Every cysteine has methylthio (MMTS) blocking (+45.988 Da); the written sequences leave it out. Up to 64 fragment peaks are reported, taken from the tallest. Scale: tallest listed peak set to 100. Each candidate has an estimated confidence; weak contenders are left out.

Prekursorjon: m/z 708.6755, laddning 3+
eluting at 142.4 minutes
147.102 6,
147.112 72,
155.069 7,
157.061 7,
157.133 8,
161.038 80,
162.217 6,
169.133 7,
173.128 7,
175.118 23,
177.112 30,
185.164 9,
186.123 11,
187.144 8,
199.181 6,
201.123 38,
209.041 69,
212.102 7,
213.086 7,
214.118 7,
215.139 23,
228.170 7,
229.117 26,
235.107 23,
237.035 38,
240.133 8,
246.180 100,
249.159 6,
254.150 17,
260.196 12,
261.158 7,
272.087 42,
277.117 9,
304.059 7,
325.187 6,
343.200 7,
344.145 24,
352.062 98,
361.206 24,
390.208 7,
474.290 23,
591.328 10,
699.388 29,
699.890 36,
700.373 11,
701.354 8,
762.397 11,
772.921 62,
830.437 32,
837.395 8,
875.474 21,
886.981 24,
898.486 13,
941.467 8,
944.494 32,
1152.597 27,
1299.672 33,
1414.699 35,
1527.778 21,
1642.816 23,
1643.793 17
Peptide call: SCDLDFPLRENTNVLDVK (confident, 99%)
Modifications: only the fixed ones
Elemental formula: C90H146N24O31S2
Calculated monoisotopic mass: 2123.0027 Da
Precursor mass error: +0.9 ppm
Share of listed intensity explained: 55%
Backbone bonds with an ion: 9 of 17
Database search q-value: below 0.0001
Fragment annotation:
147.102 6 [?],
147.112 72 [y_1],
155.069 7 [?],
157.061 7 [?],
157.133 8 [?],
161.038 80 [?],
162.217 6 [?],
169.133 7 [?],
173.128 7 [?],
175.118 23 [?],
177.112 30 [?],
185.164 9 [?],
186.123 11 [internal-NV-CO],
187.144 8 [?],
199.181 6 [?],
201.123 38 [internal-DL-CO],
209.041 69 [a_2],
212.102 7 [?],
213.086 7 [?],
214.118 7 [internal-NV],
215.139 23 [?],
228.170 7 [y_2-H2O],
229.117 26 [internal-DL],
235.107 23 [?],
237.035 38 [b_2],
240.133 8 [?],
246.180 100 [y_2],
249.159 6 [?],
254.150 17 [?],
260.196 12 [?],
261.158 7 [?],
272.087 42 [?],
277.117 9 [?],
304.059 7 [?],
325.187 6 [?],
343.200 7 [y_3-H2O],
344.145 24 [internal-DLD],
352.062 98 [b_3],
361.206 24 [y_3],
390.208 7 [?],
474.290 23 [y_4],
591.328 10 [?],
699.388 29 [y_12²⁺],
699.890 36 [y_12²⁺ 13C],
700.373 11 [?],
701.354 8 [?],
762.397 11 [?],
772.921 62 [y_13²⁺],
830.437 32 [y_14²⁺],
837.395 8 [?],
875.474 21 [?],
886.981 24 [y_15²⁺],
898.486 13 [?],
941.467 8 [?],
944.494 32 [y_16²⁺],
1152.597 27 [?],
1299.672 33 [?],
1414.699 35 [?],
1527.778 21 [?],
1642.816 23 [?],
1643.793 17 [?]

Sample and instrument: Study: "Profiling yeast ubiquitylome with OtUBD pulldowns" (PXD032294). The sample derives from Saccharomyces cerevisiae. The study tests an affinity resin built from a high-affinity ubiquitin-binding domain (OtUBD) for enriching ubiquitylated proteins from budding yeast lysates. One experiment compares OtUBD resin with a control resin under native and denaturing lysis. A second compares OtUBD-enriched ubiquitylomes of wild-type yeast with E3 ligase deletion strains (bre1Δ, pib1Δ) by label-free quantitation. Experimental condition: material: whole cell lysate, affinity pulldown eluate; medium: YPD; time: mid-exponential phase. Digestion: trypsin. Which instrument? Q Exactive.